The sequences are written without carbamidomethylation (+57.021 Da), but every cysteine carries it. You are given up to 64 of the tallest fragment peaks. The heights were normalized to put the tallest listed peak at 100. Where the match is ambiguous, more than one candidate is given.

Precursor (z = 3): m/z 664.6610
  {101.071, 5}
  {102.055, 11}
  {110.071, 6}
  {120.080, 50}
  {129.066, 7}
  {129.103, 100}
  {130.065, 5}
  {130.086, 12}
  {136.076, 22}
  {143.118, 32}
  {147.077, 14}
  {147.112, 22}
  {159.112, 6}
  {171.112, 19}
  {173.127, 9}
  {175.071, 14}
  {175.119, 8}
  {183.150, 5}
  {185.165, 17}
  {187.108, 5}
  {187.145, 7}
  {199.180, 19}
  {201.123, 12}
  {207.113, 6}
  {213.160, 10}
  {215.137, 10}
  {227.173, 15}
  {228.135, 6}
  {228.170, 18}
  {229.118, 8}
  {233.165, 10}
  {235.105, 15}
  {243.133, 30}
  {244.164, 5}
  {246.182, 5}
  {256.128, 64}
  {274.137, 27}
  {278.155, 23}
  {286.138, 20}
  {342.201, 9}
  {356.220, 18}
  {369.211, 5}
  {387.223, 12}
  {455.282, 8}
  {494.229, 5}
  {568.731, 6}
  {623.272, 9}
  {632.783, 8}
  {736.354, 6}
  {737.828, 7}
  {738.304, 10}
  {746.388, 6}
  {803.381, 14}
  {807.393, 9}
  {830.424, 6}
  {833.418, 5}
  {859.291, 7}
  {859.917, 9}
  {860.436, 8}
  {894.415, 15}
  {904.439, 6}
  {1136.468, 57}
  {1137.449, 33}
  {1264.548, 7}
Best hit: SSVLIDIKPWDDETDMK
Posterior probability: 60%
Alternative assignments: SSVLLEVKPWDDETDMK 30%
Identified fragments, taking the likeliest candidate: y1 147.11, y2 278.16, y4 494.23, y5 623.27, y6 738.30, y9 1136.47, y9(2+) 568.73, y10 1264.55, y10(2+) 632.78, y13(2+) 803.38, y14(2+) 859.92, b2 175.07, b3 274.14, b4 387.22, y1-H2O 129.10, y1-NH3 130.09, y12-H2O(2+) 737.83, b3-H2O 256.13, b4-H2O 369.21, a2 147.08, LID internal 342.20, immonium E 102.06

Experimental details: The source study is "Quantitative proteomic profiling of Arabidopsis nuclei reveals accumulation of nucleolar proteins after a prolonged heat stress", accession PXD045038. Source organism: Arabidopsis thaliana. Sample conditions: strain: Col-0; material: seedling nuclei; time: 15-day-old seedlings; medium: MS medium with 1% sucrose; extract: nuclear protein extract. The proteins underwent trypsin digestion. For these measurements the instrument was Q Exactive Plus.